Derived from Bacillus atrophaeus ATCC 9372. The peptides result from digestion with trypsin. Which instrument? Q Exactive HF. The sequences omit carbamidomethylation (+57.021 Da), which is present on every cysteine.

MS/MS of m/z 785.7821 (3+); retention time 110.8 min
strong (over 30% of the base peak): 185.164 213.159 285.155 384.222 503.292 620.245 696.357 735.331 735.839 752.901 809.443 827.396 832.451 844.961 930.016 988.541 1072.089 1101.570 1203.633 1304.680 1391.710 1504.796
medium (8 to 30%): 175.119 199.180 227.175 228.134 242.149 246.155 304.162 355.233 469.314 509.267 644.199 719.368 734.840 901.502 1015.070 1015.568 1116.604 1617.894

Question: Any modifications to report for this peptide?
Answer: Nope.

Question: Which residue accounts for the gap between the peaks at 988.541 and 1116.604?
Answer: For a gap of 128.063, the match is glutamine (Q), with residue mass 128.059.

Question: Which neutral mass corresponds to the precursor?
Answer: That works out to 2354.324 Da: (m/z − 1.00728) × 3.

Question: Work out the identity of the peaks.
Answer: 175.119 y1; 246.155 y2; 503.292 y4; 719.368 y6; 832.451 y7; 988.541 y9; 1116.604 y10; 1203.633 y11; 1304.680 y12; 1391.710 y13; 696.357 y13^2; 1504.796 y14; 752.901 y14^2; 809.443 y15^2; 844.961 y16^2; 901.502 y17^2; 930.016 y18^2; 1015.070 y20^2; 1072.089 y21^2; 213.159 b2; 384.222 b4; 185.164 a2; 199.180 int IL-CO; 227.175 int IL; 228.134 int LN; 242.149 int GIA; 285.155 int LNG; 355.233 int LGIA; 1015.568 y20^2 13C

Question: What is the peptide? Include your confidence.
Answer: VLNGLGIAILSTSQGVLTDKEAR - very strong, 99%

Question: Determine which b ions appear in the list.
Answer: b2 and b4.

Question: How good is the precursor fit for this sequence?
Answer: The calculated value is m/z 785.7796, and the resulting error is +3.2 ppm.